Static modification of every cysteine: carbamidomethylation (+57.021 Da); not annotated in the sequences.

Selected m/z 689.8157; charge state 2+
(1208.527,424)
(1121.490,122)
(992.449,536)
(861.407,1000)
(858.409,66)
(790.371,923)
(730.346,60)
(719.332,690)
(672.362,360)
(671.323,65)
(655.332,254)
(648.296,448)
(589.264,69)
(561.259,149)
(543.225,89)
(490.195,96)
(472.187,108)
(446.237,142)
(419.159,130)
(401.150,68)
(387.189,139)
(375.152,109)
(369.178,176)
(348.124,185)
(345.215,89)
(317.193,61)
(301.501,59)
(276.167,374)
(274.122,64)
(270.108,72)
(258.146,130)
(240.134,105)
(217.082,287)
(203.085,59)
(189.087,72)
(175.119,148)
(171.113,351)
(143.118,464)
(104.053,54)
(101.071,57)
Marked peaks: 175.119 -> y1 +R | 317.193 -> y3 +AA | 446.237 -> y4 +E | 561.259 -> y5 +D | 648.296 -> y6 +S | 719.332 -> y7 +A | 790.371 -> y8 +A | 861.407 -> y9 +A | 992.449 -> y10 +M | 1121.490 -> y11 +E | 1208.527 -> y12 +S | 171.113 -> b2 +AV | 258.146 -> b3 +S | 387.189 -> b4 +E | 589.264 -> b6 +MA | 240.134 -> b3-18 | 369.178 -> b4-18 | 143.118 -> a2 | 189.087 -> internal-SE-28 | 203.085 -> internal-MA | 217.082 -> internal-SE | 274.122 -> internal-MAA | 348.124 -> internal-SEM | 419.159 -> internal-SEMA | 104.053 -> immonium M
Plausible peptides:
  AVSEMAAASDEAAR, confident, 99%
Modifications: none
Calculated mass: 1377.6194 Da
Precursor error: -1.9 ppm
Bond coverage: 11 of 13
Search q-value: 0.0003
Protein match: ATP synthase F(1) complex subunit delta, mitochondrial (ATP5D, A0A1D5NW93)
Position in protein: 130-143
Order not fixed by the main ion series: A1-V2

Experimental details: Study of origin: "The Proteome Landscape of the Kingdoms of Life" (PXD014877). Conditions of this sample: organism: Gallus gallus; fraction: high-pH fraction 7. The digesting enzyme was trypsin. Which instrument and fragmentation? Q Exactive and HCD.